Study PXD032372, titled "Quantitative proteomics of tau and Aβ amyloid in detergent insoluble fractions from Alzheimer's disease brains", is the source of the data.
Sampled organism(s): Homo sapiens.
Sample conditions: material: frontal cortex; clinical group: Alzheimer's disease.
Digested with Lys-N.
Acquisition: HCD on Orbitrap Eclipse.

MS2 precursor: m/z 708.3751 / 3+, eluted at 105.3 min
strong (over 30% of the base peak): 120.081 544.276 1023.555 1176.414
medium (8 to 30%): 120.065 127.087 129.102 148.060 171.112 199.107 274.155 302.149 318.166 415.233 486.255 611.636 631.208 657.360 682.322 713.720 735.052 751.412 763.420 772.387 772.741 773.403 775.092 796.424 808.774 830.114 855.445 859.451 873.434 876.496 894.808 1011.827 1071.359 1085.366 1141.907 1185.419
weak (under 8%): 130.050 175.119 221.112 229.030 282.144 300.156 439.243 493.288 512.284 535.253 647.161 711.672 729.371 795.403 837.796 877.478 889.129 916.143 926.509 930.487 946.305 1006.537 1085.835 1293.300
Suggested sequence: [+57.0215]-PFLELDTNLPANRVPAGLE
Probability correct: 75%
Observed mass: 2122.103 Da
Labelled peaks: 120.081: imm. F; 127.087: a1; 130.050: y1-H2O; 148.060: y1; 171.112: internal GL; 274.155: a2; 300.156: y3-H2O; 302.149: b2; 318.166: y3; 415.233: b3; 439.243: internal PANR; 486.255: y5; 512.284: y10^2; 544.276: b4; 657.360: b5; 772.387: b6; 859.451: b15-NH3^2; 873.434: b7; 926.509: y9; 1006.537: y10-NH3; 1023.555: y10